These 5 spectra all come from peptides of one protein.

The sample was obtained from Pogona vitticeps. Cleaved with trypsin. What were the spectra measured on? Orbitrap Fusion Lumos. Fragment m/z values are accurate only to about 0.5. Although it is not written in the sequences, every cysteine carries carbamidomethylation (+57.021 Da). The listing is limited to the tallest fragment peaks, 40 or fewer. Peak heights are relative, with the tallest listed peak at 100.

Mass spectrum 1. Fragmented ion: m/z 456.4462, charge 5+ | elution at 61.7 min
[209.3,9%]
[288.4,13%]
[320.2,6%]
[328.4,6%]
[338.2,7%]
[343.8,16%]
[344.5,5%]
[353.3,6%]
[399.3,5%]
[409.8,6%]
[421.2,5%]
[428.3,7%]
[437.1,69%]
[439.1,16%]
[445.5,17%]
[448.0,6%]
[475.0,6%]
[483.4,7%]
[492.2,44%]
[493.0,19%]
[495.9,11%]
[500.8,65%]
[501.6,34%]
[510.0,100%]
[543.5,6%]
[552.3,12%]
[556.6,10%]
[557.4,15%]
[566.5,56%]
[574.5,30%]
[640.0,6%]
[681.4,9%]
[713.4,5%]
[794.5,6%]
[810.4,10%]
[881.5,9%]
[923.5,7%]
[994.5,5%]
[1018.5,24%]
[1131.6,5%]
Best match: HAEPNRLAELFQGELRELR [99%]
Identified fragments:
mz,ion
288.4,y2
343.8,y5 2+
437.1,y7 2+
574.5,y9 2+
338.2,b3
353.3,b6 2+
409.8,b7 2+
445.5,b8 2+
1018.5,b9
510.0,b9 2+
1131.6,b10
566.5,b10 2+
640.0,b11 2+
399.3,y3-H2O
320.2,b3-H2O
557.4,b10-H2O 2+
209.3,b2 or y3 2+
500.8,b9-H2O 2+ or y8 2+

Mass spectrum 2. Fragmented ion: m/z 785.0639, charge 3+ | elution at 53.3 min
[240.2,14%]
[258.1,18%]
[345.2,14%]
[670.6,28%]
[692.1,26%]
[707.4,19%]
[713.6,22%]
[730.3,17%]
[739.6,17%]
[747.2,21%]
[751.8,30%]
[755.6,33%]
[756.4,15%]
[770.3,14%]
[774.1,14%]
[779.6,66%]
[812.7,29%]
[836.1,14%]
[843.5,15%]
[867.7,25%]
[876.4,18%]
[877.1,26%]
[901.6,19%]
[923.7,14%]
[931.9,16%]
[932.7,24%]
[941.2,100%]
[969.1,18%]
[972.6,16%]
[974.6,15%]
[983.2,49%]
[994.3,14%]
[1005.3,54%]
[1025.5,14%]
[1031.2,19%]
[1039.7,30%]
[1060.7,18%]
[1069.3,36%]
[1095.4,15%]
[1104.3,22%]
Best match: TNEKEQLQGLNDRFAGYIEK [99%]
Identified fragments:
mz,ion
692.1,y12 2+
812.7,y14 2+
876.4,y15 2+
941.2,y16 2+
1005.3,y17 2+
670.6,y17 3+
1069.3,y18 2+
713.6,y18 3+
751.8,y19 3+
345.2,b3
730.3,b6
843.5,b7
901.6,b16 2+
983.2,b17 2+
1039.7,b18 2+
1104.3,b19 2+
258.1,y2-H2O
1060.7,y18-H2O 2+

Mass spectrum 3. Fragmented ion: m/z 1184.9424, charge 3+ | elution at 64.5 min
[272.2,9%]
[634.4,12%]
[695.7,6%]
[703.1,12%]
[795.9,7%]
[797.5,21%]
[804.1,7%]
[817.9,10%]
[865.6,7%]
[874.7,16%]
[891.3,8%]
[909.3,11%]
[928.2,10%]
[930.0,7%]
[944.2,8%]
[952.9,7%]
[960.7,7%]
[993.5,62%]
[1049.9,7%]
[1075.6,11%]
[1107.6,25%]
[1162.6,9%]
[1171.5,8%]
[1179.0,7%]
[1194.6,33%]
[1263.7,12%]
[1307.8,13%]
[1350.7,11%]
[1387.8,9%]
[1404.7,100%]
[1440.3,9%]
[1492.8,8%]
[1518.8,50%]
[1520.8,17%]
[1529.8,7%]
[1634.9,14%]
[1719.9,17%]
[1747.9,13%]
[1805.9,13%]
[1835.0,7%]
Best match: LLEGEETRFSTSGINISSLNPLSNPVYSFQPR [99%]
Identified fragments:
mz,ion
272.2,y2
634.4,y5
797.5,y6
993.5,y8
1107.6,y9
1194.6,y10
1307.8,y11
1404.7,y12
703.1,y12 2+
1518.8,y13
1805.9,y16
928.2,y25 3+
1075.6,b9
1162.6,b10
1263.7,b11
1350.7,b12
1520.8,b14
1634.9,b15
817.9,b15 2+
1747.9,b16
874.7,b16 2+
1835.0,b17
1387.8,y12-NH3
865.6,b16-H2O 2+
909.3,b17-H2O 2+
1492.8,a14
1719.9,a16 or y31 2+
1179.0,prec-H2O 3+

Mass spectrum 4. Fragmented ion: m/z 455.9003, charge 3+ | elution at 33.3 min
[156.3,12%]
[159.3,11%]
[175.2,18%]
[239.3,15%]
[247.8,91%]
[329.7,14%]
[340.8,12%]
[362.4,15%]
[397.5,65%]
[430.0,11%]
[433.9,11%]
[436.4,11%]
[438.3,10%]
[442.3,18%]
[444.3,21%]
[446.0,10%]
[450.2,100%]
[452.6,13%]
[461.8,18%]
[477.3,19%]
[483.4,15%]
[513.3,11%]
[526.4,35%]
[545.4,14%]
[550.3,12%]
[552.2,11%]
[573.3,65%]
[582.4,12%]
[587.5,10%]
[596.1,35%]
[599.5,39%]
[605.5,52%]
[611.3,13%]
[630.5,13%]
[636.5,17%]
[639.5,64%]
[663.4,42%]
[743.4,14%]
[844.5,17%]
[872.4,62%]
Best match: ASREEIGEYRR [99%]
Identified fragments:
mz,ion
175.2,y1
247.8,y3 2+
340.8,y5 2+
397.5,y6 2+
461.8,y7 2+
526.4,y8 2+
444.3,b4
573.3,b5
743.4,b7
872.4,b8
587.5,b10-H2O 2+
450.2,prec-H2O 3+

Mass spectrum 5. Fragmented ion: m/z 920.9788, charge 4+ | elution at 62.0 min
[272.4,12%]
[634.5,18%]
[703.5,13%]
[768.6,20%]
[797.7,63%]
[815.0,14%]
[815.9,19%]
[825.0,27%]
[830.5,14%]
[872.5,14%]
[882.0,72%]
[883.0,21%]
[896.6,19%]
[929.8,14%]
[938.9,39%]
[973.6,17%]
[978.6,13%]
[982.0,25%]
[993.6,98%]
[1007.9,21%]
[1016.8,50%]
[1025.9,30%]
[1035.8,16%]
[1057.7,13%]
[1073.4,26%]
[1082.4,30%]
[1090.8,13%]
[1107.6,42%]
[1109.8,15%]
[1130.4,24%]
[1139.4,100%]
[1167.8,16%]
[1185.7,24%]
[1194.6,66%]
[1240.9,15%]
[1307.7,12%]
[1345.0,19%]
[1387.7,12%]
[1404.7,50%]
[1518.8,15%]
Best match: KLLEGEETRFSTSGINISSLNPLSNPVYSFQPR [99%]
Identified fragments:
mz,ion
272.4,y2
634.5,y5
797.7,y6
896.6,y7
993.6,y8
1107.6,y9
1194.6,y10
1307.7,y11
1404.7,y12
1518.8,y13
1109.8,y30 3+
768.6,b14 2+
825.0,b15 2+
882.0,b16 2+
938.9,b17 2+
982.0,b18 2+
1025.9,b19 2+
1082.4,b20 2+
1139.4,b21 2+
1345.0,b25 2+
1387.7,y12-NH3
1185.7,b10-H2O
929.8,b17-H2O 2+
1130.4,b21-H2O 2+
872.5,a8

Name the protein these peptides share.
Alpha-internexin (INA, A0A6J0TDK1).

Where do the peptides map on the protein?
TNEKEQLQGLNDRFAGYIEK (76-95), HAEPNRLAELFQGELRELR (117-135), ASREEIGEYRR (289-299), KLLEGEETRFSTSGINISSLNPLSNPVYSFQPR (380-412), LLEGEETRFSTSGINISSLNPLSNPVYSFQPR (381-412).

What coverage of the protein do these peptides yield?
Coverage 17% (83/478 residues).